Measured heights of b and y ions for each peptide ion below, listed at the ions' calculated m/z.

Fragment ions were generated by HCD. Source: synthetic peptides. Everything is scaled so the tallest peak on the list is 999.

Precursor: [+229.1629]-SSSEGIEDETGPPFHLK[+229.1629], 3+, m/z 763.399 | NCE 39
- 484.3000 | 999 y6 2+
- 489.3598 | 969 y2
- 376.2757 | 889 y1
- 677.3303 | 829 b5
- 870.5399 | 679 y5
- 626.4187 | 669 y3
- 790.4144 | 529 b6
- 1034.4840 | 509 b8
- 313.7130 | 400 y3 2+
- 620.3089 | 310 b4
- 919.4570 | 300 b7
- 1321.5957 | 290 b11
- 435.7736 | 270 y5 2+
- 773.4871 | 250 y4
- 512.8107 | 220 y7 2+
- 967.5927 | 210 y6
- 1163.5265 | 180 b9
- 1024.6141 | 140 y7
- 491.2663 | 130 b3
- 317.2022 | 120 b1
- 1264.5742 | 100 b10
- 404.2343 | 90 b2
- 563.3345 | 90 y8 2+
- 387.2472 | 80 y4 2+
- 1125.6617 | 60 y8
- 627.8558 | 40 y9 2+
- 685.3693 | 20 y10 2+
- 749.8906 | 20 y11 2+
- 900.4179 | 20 b15 2+
- 1369.7313 | 20 y10
- 1498.7739 | 20 y11
- 1254.7043 | 10 y9

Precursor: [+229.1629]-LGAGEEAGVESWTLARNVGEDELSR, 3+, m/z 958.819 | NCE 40
- 504.2776 | 999 y4
- 175.1190 | 689 y1
- 914.4781 | 679 b8
- 343.2543 | 430 b1
- 786.4195 | 410 b6
- 657.3769 | 350 b5
- 1229.6211 | 310 b11
- 375.2350 | 300 y3
- 1018.4800 | 270 y9
- 400.2757 | 250 b2
- 1186.0900 | 250 b21 2+
- 1013.5465 | 240 b9
- 619.3046 | 230 y5
- 1142.5891 | 230 b10
- 866.9343 | 220 y15 2+
- 805.3687 | 210 y7
- 857.4566 | 210 b7
- 471.3128 | 200 b3
- 904.4371 | 150 y8
- 1045.0190 | 140 y19 2+
- 1266.6017 | 140 y24 2+
- 262.1510 | 110 y2
- 528.3343 | 100 b4
- 1202.5724 | 100 y22 2+
- 1109.5404 | 90 y20 2+
- 1350.6693 | 80 b24 2+
- 1009.5005 | 60 y18 2+
- 679.8548 | 50 y12 2+
- 730.3786 | 50 y13 2+
- 986.0103 | 50 b17 2+
- 1238.0909 | 50 y23 2+
- 1250.6113 | 50 b22 2+
- 931.4556 | 40 y16 2+
- 1035.5446 | 40 b18 2+
- 1128.5765 | 40 b20 2+
- 748.3472 | 30 y6
- 928.9888 | 30 b16 2+
- 1700.8693 | 30 b15
- 623.3127 | 20 y11 2+

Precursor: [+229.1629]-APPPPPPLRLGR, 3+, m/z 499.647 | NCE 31
- 598.8668 | 999 y11 2+
- 301.2073 | 829 b1
- 398.2601 | 599 b2
- 501.8140 | 579 y9 2+
- 808.5152 | 480 y7
- 550.3404 | 470 y10 2+
- 905.5679 | 370 y8
- 711.4624 | 230 y6
- 1002.6207 | 210 y9
- 453.2876 | 200 y8 2+
- 404.7612 | 90 y7 2+
- 495.3128 | 80 b3
- 614.4097 | 70 y5
- 175.1190 | 60 y1
- 661.9109 | 60 b11 2+
- 1099.6735 | 60 y10
- 345.2245 | 40 y3
- 576.8582 | 30 b9 2+

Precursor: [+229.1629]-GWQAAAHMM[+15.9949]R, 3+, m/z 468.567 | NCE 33
- 601.3296 | 999 b3
- 672.3667 | 879 b4
- 743.4038 | 470 b5
- 295.6305 | 440 y4 2+
- 814.4409 | 390 b6
- 473.2710 | 380 b2
- 590.2537 | 380 y4
- 661.2908 | 330 y5
- 453.1948 | 320 y3
- 175.1190 | 280 y1
- 732.3280 | 210 y6
- 331.1491 | 200 y5 2+
- 476.2535 | 180 b7 2+
- 366.6676 | 110 y6 2+
- 803.3651 | 90 y7
- 322.1544 | 70 y2
- 402.1862 | 70 y7 2+
- 541.7738 | 40 b8 2+
- 931.4236 | 20 y8

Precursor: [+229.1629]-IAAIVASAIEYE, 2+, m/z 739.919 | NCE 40
- 598.4125 | 999 b4
- 697.4810 | 430 b5
- 485.3285 | 390 b3
- 768.5181 | 200 b6
- 311.1237 | 160 y2
- 855.5501 | 130 b7
- 148.0604 | 120 y1
- 414.2914 | 120 b2
- 343.2543 | 80 b1
- 926.5872 | 50 b8
- 1039.6713 | 10 b9

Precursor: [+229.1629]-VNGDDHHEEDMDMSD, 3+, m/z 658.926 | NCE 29
- 812.3307 | 999 b12 2+
- 221.0768 | 250 y2
- 689.2971 | 210 b10 2+
- 877.8510 | 130 b13 2+
- 730.3569 | 80 b5
- 754.8173 | 80 b11 2+
- 134.0448 | 70 y1
- 567.2623 | 70 b8 2+
- 631.7836 | 60 b9 2+
- 867.4158 | 60 b6
- 502.7410 | 50 b7 2+
- 615.3300 | 30 b4
- 352.1173 | 20 y3
- 921.3671 | 20 b14 2+
- 329.2386 | 10 b1
- 1004.4747 | 10 b7

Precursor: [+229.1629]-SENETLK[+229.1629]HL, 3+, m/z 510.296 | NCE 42
- 560.2878 | 999 b3
- 269.1608 | 909 y2
- 689.3303 | 889 b4
- 446.2448 | 839 b2
- 630.8636 | 629 b7 2+
- 790.3781 | 599 b5
- 626.4187 | 450 y3
- 317.2022 | 400 b1
- 903.4621 | 180 b6
- 132.1019 | 140 y1
- 739.5027 | 80 y4
- 313.7130 | 70 y3 2+

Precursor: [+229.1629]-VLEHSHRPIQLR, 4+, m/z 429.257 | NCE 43
- 329.2386 | 999 b1
- 442.3227 | 622 b2
- 175.1190 | 565 y1
- 626.3984 | 547 y5
- 571.3653 | 471 b3
- 503.7989 | 377 y8 2+
- 460.2829 | 151 y7 2+
- 416.2616 | 132 y3
- 288.2030 | 94 y2
- 354.7157 | 75 b4 2+
- 529.3456 | 75 y4
- 391.7534 | 57 y6 2+
- 313.7029 | 19 y5 2+
- 693.3917 | 19 y11 2+
- 708.4242 | 19 b4

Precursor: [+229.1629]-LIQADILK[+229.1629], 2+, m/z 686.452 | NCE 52
- 343.2543 | 999 b1
- 376.2757 | 310 y1
- 456.3383 | 260 b2
- 770.4610 | 180 b5
- 584.3969 | 140 b3
- 489.3598 | 130 y2
- 602.4438 | 60 y3
- 655.4340 | 40 b4
- 717.4708 | 20 y4
- 788.5079 | 20 y5

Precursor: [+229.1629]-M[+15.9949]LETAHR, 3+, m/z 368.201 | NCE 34
- 377.2056 | 999 b1
- 484.2627 | 719 y4
- 175.1190 | 589 y1
- 383.2150 | 519 y3
- 312.1779 | 500 y2
- 490.2897 | 480 b2
- 156.5926 | 180 y2 2+
- 613.3052 | 120 y5
- 242.6350 | 110 y4 2+
- 192.1111 | 90 y3 2+
- 619.3323 | 90 b3